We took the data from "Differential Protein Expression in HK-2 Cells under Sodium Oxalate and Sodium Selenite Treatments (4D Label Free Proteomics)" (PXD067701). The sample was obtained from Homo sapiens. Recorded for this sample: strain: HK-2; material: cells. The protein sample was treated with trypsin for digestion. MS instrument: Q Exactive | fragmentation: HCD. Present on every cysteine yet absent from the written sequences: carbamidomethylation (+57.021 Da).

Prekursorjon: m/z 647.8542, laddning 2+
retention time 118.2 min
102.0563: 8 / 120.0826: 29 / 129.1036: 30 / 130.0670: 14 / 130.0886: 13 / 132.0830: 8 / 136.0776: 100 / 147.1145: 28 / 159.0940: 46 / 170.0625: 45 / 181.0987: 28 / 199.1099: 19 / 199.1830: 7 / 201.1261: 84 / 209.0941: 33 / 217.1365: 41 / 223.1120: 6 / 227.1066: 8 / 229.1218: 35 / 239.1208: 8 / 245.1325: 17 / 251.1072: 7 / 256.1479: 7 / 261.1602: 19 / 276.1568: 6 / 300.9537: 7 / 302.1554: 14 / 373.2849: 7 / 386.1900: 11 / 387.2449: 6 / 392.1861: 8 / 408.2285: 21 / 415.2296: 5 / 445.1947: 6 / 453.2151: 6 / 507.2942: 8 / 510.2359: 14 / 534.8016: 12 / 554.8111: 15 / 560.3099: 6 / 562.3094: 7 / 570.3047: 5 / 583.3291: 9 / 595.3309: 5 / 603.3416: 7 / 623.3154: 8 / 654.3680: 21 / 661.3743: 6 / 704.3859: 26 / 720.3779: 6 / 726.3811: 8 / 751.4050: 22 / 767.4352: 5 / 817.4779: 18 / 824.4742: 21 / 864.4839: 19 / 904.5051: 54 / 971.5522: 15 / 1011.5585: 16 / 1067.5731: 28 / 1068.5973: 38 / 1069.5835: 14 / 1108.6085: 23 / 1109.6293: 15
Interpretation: EPPFGIFVFNK
ID confidence: very high
Next best: n/a
Modifications: none | Mass error: +14.0 ppm | Cleavages seen: 9 of 10 | From protein: Desmoglein-2 (DSG2, Q14126) | Residues: 96-106 | Termini: one end was not made by the enzyme | Residues whose order the peaks leave open: G5-I6
Ion assignments: a1 (102.0563), F immonium (120.0826), y1-H2O (129.1036), y1-NH3 (130.0886), y1 (147.1145), a2 (199.1099), b2-H2O (209.0941), b2 (227.1066), y2 (261.1602), PFG internal (302.1554), y3 (408.2285), b4-H2O (453.2151), y4 (507.2942), b5-H2O (510.2359), y9++ (534.8016), PFGIF internal (562.3094), y10++ (583.3291), y5 (654.3680), PFGIFV internal (661.3743), y7 (824.4742), y8 (971.5522), y9 (1068.5973)